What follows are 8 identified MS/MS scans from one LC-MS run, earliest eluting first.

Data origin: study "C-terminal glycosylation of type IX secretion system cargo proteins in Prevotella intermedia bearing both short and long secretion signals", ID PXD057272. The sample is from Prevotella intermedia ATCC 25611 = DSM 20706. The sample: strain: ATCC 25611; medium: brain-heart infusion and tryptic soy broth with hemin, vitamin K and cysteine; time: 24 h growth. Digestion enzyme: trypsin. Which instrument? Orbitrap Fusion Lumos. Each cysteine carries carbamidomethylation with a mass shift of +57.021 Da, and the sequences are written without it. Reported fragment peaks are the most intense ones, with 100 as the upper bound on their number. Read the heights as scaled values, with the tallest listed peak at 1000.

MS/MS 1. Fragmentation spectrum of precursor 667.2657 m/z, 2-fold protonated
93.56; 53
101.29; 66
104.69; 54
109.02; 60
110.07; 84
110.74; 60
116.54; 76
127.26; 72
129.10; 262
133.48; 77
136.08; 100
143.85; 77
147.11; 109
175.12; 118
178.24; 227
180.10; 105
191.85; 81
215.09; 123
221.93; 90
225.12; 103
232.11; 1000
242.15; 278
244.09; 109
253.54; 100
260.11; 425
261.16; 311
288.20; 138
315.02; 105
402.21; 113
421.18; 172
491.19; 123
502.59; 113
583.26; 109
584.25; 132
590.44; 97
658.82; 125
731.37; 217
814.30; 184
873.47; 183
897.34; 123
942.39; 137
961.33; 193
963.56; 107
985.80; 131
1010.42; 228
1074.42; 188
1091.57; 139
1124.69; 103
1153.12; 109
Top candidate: CVLM[Oxidation]DDYCNK
Confidence in the match: secure, 99%
Mods: oxidation on M4
Calculated monoisotopic mass: 1332.5148 Da
Bond coverage: 7 of 9
Order not fixed by the main ion series: C1-V2
Annotation: {"147.11": "y1", "261.16": "y2", "421.18": "y3", "584.25": "y4", "814.30": "y6", "961.33": "y7", "1074.42": "y8", "260.11": "b2", "129.10": "y1-H2O", "897.34": "y7-CH4SO", "1010.42": "y8-CH4SO", "232.11": "a2", "136.08": "immonium Y"}

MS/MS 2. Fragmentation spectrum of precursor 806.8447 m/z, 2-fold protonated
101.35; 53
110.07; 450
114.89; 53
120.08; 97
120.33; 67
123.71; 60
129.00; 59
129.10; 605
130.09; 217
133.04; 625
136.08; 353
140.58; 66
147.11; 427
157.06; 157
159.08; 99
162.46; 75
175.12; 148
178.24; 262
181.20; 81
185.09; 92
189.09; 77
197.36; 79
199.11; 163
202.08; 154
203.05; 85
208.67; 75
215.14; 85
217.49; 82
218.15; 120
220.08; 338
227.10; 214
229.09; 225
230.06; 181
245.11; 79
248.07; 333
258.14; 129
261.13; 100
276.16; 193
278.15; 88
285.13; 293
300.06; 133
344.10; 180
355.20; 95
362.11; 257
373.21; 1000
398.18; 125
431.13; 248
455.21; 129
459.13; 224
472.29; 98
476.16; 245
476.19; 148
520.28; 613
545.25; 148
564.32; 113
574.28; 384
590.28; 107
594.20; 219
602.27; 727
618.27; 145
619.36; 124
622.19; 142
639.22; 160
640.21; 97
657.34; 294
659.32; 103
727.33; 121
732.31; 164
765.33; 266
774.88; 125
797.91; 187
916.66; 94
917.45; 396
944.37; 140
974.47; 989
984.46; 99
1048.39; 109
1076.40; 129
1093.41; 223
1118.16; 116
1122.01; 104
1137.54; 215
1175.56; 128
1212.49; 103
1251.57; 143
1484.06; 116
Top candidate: CSNNYGPYHFPEK
Confidence in the match: secure, 99%
Mods: only the fixed ones
Calculated monoisotopic mass: 1611.6776 Da
Bond coverage: 10 of 12
Order not fixed by the main ion series: C1-S2, P7-Y8
Annotation: {"147.11": "y1", "276.16": "y2", "373.21": "y3", "520.28": "y4", "657.34": "y5", "917.45": "y7", "974.47": "y8", "1137.54": "y9", "1251.57": "y10", "248.07": "b2", "362.11": "b3", "476.16": "b4", "639.22": "b5", "1093.41": "b9", "129.10": "y1-H2O", "130.09": "y1-NH3", "258.14": "y2-H2O", "355.20": "y3-H2O", "230.06": "b2-H2O", "344.10": "b3-H2O", "459.13": "b4-NH3", "622.19": "b5-NH3", "1076.40": "b9-NH3", "133.04": "a1", "220.08": "a2", "199.11": "PE-CO internal", "202.08": "SN internal", "227.10": "PE internal", "229.09": "NN internal", "285.13": "HF internal", "398.18": "PYH internal", "455.21": "GPYH internal", "545.25": "PYHF internal", "110.07": "immonium H", "120.08": "immonium F", "136.08": "immonium Y"}

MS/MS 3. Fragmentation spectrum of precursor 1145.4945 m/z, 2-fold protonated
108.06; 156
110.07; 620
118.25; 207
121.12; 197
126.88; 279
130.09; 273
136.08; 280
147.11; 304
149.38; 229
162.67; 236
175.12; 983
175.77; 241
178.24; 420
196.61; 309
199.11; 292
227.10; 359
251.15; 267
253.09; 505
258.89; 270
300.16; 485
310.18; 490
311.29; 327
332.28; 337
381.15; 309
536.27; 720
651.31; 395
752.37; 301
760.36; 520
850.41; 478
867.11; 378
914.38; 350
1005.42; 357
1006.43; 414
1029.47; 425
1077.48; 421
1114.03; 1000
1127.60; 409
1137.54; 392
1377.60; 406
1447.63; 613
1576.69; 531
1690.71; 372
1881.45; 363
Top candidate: IGEVHDGAATM[Oxidation]DWMAQEQER
Confidence in the match: probable, 90%
Mods: oxidation on M11
Calculated monoisotopic mass: 2288.9790 Da
Bond coverage: 7 of 19
Order not fixed by the main ion series: I1-E3, V4-H5, G7-A9, T10-D12, W13-M14, A15-E19
Annotation: {"175.12": "y1", "760.36": "y6", "1077.48": "y8", "300.16": "b3", "536.27": "b5", "651.31": "b6", "850.41": "b9", "1447.63": "y12-CH4SO", "1690.71": "y15-CH4SO", "381.15": "HDGA internal", "110.07": "immonium H"}

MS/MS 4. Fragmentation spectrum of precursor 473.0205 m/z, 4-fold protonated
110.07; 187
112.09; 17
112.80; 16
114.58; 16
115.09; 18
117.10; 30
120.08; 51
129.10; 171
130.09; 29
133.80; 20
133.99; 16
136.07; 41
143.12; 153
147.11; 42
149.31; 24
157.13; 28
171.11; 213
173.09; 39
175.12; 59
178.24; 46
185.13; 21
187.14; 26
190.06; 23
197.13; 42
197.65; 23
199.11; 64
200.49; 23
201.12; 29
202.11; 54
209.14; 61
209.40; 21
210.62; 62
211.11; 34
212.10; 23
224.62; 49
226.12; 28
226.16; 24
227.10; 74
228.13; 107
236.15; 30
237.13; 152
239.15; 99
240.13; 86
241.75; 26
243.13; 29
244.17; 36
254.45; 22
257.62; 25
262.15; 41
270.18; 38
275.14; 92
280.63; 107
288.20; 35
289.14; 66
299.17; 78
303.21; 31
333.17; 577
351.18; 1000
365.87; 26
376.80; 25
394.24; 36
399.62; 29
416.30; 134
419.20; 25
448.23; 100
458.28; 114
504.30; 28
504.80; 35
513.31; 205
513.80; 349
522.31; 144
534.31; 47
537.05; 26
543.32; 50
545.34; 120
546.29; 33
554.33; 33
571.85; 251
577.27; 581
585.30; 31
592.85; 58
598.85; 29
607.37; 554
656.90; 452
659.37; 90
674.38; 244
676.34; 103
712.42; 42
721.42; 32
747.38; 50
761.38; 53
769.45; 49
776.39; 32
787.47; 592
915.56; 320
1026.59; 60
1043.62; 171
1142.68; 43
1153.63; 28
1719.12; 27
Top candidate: HVNPEVAVQKLEELRK
Confidence in the match: secure, 99%
Mods: none
Calculated monoisotopic mass: 1888.0530 Da
Bond coverage: 14 of 15
Order not fixed by the main ion series: H1-V2
Annotation: {"147.11": "y1", "303.21": "y2", "416.30": "y3", "545.34": "y4", "674.38": "y5", "787.47": "y6", "394.24": "y6++", "915.56": "y7", "458.28": "y7++", "1043.62": "y8", "522.31": "y8++", "1142.68": "y9", "571.85": "y9++", "607.37": "y10++", "656.90": "y11++", "721.42": "y12++", "237.13": "b2", "351.18": "b3", "448.23": "b4", "224.62": "b4++", "577.27": "b5", "289.14": "b5++", "676.34": "b6", "747.38": "b7", "129.10": "y1-H2O", "130.09": "y1-NH3", "769.45": "y6-H2O", "1026.59": "y8-NH3", "513.31": "y8-H2O++", "513.80": "y8-NH3++", "598.85": "y10-NH3++", "712.42": "y12-H2O++", "333.17": "b3-H2O", "280.63": "b5-NH3++", "209.14": "a2", "143.12": "VA-CO internal", "171.11": "VA internal", "199.11": "PE-CO internal", "212.10": "NP internal", "227.10": "PE internal", "228.13": "VQ internal", "243.13": "LE internal", "270.18": "VAV internal", "299.17": "AVQ internal", "110.07": "immonium H", "112.09": "immonium R-NH3"}

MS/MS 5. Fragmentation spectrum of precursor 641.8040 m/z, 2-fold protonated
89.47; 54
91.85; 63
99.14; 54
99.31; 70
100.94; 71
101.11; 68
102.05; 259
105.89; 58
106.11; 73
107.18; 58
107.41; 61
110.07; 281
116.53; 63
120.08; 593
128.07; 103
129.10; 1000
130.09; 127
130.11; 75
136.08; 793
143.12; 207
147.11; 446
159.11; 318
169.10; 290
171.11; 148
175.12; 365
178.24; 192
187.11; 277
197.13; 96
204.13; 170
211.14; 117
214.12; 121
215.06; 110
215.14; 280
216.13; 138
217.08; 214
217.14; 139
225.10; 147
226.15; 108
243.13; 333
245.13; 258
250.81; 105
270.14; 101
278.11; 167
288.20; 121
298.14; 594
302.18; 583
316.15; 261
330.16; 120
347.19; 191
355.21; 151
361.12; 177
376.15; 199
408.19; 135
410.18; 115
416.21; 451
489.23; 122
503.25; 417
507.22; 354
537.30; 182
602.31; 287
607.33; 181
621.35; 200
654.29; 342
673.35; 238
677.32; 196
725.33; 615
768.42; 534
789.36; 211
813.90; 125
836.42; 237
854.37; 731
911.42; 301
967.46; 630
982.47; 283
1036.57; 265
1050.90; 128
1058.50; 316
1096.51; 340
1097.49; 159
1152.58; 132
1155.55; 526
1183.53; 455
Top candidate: VSELEAFCAEK
Confidence in the match: secure, 99%
Mods: only the fixed ones
Calculated monoisotopic mass: 1281.5911 Da
Bond coverage: 9 of 10
Order not fixed by the main ion series: A9-E10
Annotation: {"147.11": "y1", "347.19": "y3", "507.22": "y4", "654.29": "y5", "725.33": "y6", "854.37": "y7", "967.46": "y8", "1183.53": "y10", "187.11": "b2", "316.15": "b3", "129.10": "y1-H2O", "130.09": "y1-NH3", "330.16": "y3-NH3", "169.10": "b2-H2O", "298.14": "b3-H2O", "159.11": "a2", "361.12": "CAE internal", "101.11": "immonium K", "102.05": "immonium E", "120.08": "immonium F"}
Looks chimeric with: GLYNYAVSPDGK, charge 2, m/z 642.32; its peaks: b2 171.11, y2 204.13, y4 416.21, y5 503.25, y6 602.31, y7 673.35

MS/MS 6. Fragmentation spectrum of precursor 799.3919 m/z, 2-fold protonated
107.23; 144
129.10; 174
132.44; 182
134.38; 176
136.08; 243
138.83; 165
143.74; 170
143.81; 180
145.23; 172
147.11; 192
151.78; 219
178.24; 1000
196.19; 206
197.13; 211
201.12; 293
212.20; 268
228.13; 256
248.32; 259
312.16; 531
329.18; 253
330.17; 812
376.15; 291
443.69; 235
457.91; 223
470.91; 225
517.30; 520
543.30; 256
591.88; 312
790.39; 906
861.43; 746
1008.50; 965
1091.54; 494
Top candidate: ITDIM[Oxidation]FAGTDEQLK
Confidence in the match: probable, 90%
Mods: oxidation on M5
Calculated monoisotopic mass: 1596.7705 Da
Bond coverage: 6 of 13
Order not fixed by the main ion series: I1-D3, I4-M5, G8-D10, E11-L13
Annotation: {"147.11": "y1", "517.30": "y4", "790.39": "y7", "861.43": "y8", "1008.50": "y9", "330.17": "b3", "129.10": "y1-H2O", "1091.54": "y10-CH4SO", "197.13": "b2-H2O", "312.16": "b3-H2O", "376.15": "DIM[Oxidation] internal"}

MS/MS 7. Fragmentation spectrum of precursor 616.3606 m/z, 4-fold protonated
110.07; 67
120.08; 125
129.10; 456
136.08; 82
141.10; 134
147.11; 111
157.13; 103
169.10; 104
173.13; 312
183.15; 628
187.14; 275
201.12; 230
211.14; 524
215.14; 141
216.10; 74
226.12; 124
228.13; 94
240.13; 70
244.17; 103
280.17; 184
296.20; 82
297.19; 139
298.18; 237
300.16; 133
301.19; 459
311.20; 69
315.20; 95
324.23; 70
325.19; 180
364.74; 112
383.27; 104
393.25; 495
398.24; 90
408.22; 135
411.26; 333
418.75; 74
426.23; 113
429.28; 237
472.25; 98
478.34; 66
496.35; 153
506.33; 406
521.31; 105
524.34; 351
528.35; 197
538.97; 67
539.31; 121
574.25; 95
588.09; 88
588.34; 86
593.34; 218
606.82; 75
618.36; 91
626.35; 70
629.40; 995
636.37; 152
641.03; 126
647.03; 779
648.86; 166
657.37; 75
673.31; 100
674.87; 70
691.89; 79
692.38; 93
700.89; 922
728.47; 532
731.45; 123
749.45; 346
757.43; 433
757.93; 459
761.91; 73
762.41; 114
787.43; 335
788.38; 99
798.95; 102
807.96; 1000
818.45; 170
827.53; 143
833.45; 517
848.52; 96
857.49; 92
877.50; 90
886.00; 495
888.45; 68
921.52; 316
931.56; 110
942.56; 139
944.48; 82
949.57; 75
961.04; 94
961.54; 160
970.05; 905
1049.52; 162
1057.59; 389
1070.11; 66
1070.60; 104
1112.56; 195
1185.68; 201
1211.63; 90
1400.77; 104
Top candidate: LPISIPAGVTISQKDDVVTVKGPK
Confidence in the match: secure, 98%
Mods: none
Calculated monoisotopic mass: 2461.4156 Da
Bond coverage: 23 of 23
Order not fixed by the main ion series: none
Annotation: {"147.11": "y1", "244.17": "y2", "301.19": "y3", "429.28": "y4", "528.35": "y5", "629.40": "y6", "315.20": "y6++", "728.47": "y7", "364.74": "y7++", "827.53": "y8", "942.56": "y9", "1057.59": "y10", "1185.68": "y11", "593.34": "y11++", "657.37": "y12++", "1400.77": "y13", "700.89": "y13++", "757.43": "y14++", "807.96": "y15++", "538.97": "y15+++", "857.49": "y16++", "886.00": "y17++", "921.52": "y18++", "970.05": "y19++", "647.03": "y19+++", "1070.11": "y21++", "588.09": "y23++++", "211.14": "b2", "324.23": "b3", "411.26": "b4", "524.34": "b5", "749.45": "b8", "848.52": "b9", "949.57": "b10", "818.45": "b16++", "129.10": "y1-H2O", "648.86": "y12-NH3++", "691.89": "y13-H2O++", "692.38": "y13-NH3++", "798.95": "y15-H2O++", "877.50": "y17-NH3++", "961.04": "y19-H2O++", "961.54": "y19-NH3++", "393.25": "b4-H2O", "506.33": "b5-H2O", "731.45": "b8-H2O", "931.56": "b10-H2O", "183.15": "a2", "383.27": "a4", "496.35": "a5", "141.10": "PA-CO internal", "169.10": "PA internal", "173.13": "IS-CO internal", "187.14": "TI-CO internal", "201.12": "IS internal", "215.14": "TI internal", "216.10": "SQ internal", "226.12": "PAG internal", "228.13": "AGV internal", "280.17": "PIS-H2O internal", "298.18": "PIS internal", "325.19": "PAGV internal", "426.23": "PAGVT internal", "539.31": "y15+++ 13C", "588.34": "y23++++ 13C", "757.93": "y14++ 13C", "1070.60": "y21++ 13C"}

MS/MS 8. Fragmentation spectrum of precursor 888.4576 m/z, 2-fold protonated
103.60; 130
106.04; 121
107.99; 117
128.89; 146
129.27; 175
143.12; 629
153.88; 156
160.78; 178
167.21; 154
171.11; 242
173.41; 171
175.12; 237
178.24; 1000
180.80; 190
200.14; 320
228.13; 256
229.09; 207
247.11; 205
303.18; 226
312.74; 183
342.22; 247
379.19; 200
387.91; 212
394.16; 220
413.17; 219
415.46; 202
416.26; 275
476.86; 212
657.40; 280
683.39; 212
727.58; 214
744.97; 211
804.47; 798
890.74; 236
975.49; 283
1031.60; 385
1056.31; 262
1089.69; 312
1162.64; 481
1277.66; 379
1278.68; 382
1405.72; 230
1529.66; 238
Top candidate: GIEAQDMNIFQLIQR
Confidence in the match: secure, 99%
Mods: none
Calculated monoisotopic mass: 1774.9036 Da
Bond coverage: 10 of 14
Order not fixed by the main ion series: G1-I2, E3-A4, N8-I9, Q11-L12
Annotation: {"175.12": "y1", "303.18": "y2", "416.26": "y3", "657.40": "y5", "804.47": "y6", "1031.60": "y8", "1162.64": "y9", "1277.66": "y10", "1405.72": "y11", "171.11": "b2", "143.12": "a2"}